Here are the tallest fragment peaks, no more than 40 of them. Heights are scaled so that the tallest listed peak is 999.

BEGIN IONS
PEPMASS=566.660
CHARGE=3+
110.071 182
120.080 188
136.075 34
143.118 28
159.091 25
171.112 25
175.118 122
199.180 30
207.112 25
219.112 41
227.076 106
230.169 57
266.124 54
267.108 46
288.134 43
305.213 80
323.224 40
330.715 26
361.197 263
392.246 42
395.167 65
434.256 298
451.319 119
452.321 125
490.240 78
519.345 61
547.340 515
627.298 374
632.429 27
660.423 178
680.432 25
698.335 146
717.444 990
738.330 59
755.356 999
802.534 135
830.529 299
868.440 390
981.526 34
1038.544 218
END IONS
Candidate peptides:
  [+304.2071]-ELLGLIGAHEWR: near certain, 99%
PTMs: a TMTpro tag on the N-terminus
Formula: C72[13C]7H125N19[15N]2O20
Matched intensity: 86%
Precursor neutral mass: 1696.958 Da
Fragment annotation:
755.356 → y6
717.444 → b4
547.340 → b2
868.440 → y7
627.298 → y4
830.529 → b5
434.256 → b1
361.197 → y2
1038.544 → y9
110.071 → immonium H
660.423 → b3
698.335 → y5
802.534 → a5
175.118 → y1
305.213 → intact tag
490.240 → y3
395.167 → internal GAHE
519.345 → a2
738.330 → y6-NH3
266.124 → internal GAH
267.108 → internal HE
981.526 → y8
143.118 → internal LG-CO
632.429 → a3
159.091 → immonium W
171.112 → internal LG

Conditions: For digestion, trypsin was used. Instrument: Orbitrap Exploris 480. Note that fragments of known charge are reported as if singly charged.